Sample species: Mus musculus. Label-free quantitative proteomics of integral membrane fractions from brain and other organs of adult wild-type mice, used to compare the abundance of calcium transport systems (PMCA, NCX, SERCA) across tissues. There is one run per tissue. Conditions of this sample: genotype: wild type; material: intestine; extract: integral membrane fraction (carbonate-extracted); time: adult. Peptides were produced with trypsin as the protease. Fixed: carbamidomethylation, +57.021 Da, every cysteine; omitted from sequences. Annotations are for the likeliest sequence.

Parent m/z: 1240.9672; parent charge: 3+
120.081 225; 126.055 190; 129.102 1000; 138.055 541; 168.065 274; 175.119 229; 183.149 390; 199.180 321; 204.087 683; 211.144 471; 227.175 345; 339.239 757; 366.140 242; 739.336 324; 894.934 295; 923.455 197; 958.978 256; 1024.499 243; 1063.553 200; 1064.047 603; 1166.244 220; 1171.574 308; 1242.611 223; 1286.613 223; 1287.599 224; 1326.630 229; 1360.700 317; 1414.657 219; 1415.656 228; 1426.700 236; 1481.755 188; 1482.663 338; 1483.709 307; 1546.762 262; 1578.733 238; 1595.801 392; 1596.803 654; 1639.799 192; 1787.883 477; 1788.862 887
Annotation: 120.081 (imm. F) | 175.119 (y1) | 199.180 (a2) | 227.175 (b2) | 339.239 (internal-PLK) | 739.336 (y6) | 923.455 (y8) | 1024.499 (y9) | 1063.553 (y18²⁺) | 1171.574 (y10) | 1286.613 (y11) | 1326.630 (b11) | 1414.657 (y12) | 1415.656 (y12 M+1) | 1595.801 (b14) | 1596.803 (b14 M+1) | 1787.883 (y15)
Candidate: LLFAWEGWHDAVGIPLKPLYQDFTAISNEAYR - 90%
Elemental formula: C177H254N42O47
Precursor mass error: +0.6 ppm
Matched intensity: 39%
Bonds covered: 11 of 31
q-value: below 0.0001
Protein: Angiotensin-converting enzyme (Ace, P09470)
Protein positions: 190-221
Order not fixed by the main ion series: F3-A11, V12-I14, P15-K17, P18-Y20, A25-I26, S27-Y31